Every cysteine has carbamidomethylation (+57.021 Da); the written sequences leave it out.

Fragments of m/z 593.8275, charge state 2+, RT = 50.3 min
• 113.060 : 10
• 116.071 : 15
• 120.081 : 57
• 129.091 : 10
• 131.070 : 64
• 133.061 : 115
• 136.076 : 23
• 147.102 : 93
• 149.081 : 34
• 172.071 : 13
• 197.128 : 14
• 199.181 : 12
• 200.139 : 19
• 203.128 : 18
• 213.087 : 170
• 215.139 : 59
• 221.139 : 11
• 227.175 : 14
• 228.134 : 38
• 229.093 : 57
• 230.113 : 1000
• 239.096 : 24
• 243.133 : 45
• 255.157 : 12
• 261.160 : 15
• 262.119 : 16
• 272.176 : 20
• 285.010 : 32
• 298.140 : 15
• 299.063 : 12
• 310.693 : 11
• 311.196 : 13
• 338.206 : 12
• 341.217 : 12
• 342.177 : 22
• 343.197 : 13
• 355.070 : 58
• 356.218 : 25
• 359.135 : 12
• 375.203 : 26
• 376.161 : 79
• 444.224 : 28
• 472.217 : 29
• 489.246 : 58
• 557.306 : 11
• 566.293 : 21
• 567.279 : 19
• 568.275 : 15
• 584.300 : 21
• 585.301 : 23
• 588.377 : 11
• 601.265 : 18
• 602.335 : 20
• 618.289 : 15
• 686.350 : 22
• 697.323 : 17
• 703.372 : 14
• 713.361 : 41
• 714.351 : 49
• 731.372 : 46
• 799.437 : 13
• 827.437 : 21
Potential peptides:
#1 EIINNFLIPN | 0.99
Modifications: none
Calculated monoisotopic mass: 1185.6394 Da
Precursor mass error: +0.9 ppm
Explained intensity: 74%
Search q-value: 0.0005
Observed mass: 1185.640 Da
Order not shown by the fragments: E1-I2
Peak annotations: immonium F (120.081) | y(1) (133.061) | int II-CO (199.181) | int IN-CO (200.139) | y(2)-NH3 (213.087) | a(2) (215.139) | int II (227.175) | int IN (228.134) | int NN (229.093) | y(2) (230.113) | b(2) (243.133) | int FL (261.160) | int NF (262.119) | b(3)-H2O (338.206) | int IIN (341.217) | int INN (342.177) | y(3) (343.197) | b(3) (356.218) | int NFL (375.203) | int NNF (376.161) | int INNF (489.246) | b(5)-H2O (566.293) | b(5)-NH3 (567.279) | b(5) (584.300) | a(6) (703.372) | b(6)-H2O (713.361) | b(6)-NH3 (714.351) | b(6) (731.372) | b(7)-NH3 (827.437)

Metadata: Peptides were generated by digestion with trypsin. The mass spectrometer used was Q Exactive HF, with HCD as the fragmentation method.